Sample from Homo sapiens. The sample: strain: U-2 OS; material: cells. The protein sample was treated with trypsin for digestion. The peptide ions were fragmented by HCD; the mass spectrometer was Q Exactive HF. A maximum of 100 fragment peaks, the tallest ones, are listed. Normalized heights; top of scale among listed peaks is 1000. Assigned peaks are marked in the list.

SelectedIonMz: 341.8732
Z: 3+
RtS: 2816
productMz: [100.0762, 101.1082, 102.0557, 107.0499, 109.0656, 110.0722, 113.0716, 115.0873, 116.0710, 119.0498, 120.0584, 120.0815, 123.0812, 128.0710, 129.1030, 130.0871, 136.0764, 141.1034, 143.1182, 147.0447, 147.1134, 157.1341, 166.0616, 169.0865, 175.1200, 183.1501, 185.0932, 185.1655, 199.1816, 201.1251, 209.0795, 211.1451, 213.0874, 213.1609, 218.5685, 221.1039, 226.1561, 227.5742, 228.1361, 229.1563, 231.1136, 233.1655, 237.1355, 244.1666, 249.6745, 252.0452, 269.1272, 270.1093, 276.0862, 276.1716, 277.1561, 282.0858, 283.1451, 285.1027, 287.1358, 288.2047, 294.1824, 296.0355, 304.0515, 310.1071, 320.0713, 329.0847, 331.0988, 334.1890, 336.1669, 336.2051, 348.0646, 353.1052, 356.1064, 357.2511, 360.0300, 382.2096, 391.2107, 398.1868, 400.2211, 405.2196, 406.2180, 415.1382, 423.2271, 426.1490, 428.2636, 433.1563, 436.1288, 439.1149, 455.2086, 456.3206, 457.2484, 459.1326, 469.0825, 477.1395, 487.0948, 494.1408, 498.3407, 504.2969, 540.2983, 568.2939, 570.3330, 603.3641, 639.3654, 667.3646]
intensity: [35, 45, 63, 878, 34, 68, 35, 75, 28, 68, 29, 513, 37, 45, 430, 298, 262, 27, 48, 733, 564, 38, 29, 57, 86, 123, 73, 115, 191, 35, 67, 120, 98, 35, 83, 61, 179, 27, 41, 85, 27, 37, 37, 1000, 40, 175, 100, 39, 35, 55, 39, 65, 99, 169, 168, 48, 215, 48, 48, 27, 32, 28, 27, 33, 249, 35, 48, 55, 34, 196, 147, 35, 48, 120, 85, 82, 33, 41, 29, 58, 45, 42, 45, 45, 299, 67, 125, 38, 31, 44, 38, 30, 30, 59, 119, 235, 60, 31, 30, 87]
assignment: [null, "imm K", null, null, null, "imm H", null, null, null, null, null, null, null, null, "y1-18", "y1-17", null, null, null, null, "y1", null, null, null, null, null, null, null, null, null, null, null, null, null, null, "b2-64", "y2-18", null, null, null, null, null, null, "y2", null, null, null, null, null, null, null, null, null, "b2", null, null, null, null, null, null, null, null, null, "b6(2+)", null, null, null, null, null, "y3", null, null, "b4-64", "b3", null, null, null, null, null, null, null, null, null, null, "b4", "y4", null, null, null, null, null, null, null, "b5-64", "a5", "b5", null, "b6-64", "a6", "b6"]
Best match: M(ox)HLGLVIPK
How sure: 99%
Also possible: none found
Calculated mass: 1022.5947 Da | Precursor mass error: +3.0 ppm | Share of listed intensity explained: 37% | Cleavages seen: 7 of 8 | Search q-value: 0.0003 | Organism: Homo sapiens | Precursor neutral mass: 1022.598 Da | Residues whose order the peaks leave open: M1-H2